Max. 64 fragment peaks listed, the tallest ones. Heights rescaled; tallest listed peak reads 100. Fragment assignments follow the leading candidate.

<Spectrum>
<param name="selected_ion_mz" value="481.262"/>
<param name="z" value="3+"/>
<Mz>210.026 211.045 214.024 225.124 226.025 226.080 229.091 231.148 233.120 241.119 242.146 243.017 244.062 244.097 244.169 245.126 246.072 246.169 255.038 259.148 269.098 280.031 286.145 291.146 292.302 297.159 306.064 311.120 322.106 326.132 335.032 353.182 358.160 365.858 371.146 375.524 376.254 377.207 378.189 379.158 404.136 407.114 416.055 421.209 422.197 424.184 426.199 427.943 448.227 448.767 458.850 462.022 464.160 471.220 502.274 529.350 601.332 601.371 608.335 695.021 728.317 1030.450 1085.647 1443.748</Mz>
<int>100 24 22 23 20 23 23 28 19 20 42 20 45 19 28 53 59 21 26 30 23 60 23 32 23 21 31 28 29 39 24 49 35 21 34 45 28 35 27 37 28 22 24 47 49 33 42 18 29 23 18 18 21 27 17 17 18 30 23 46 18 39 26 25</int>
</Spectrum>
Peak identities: 244.169 [y2 +PK] | 601.371 [y5 +PFI] | 471.220 [b4] | 728.317 [b6 +EQ] | 326.132 [b3-NH3]
Peptide candidates:
1) NDLQEQLPFIPK: very likely, 90%
Elemental formula: C66H104N16O20
Calculated monoisotopic mass: 1440.7613 Da
Order not shown by the fragments: N1-Q4, E5-Q6, P8-I10, P11-K12

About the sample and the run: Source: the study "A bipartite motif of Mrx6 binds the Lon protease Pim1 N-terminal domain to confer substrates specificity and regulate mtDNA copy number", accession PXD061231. Material from Saccharomyces cerevisiae was analysed. Recorded for this sample: material: mitochondria. The protease here was trypsin. The instrument in this experiment was impact II. These are deconvoluted peaks, so an ion of higher charge, the precursor included, can appear at its 1+ m/z.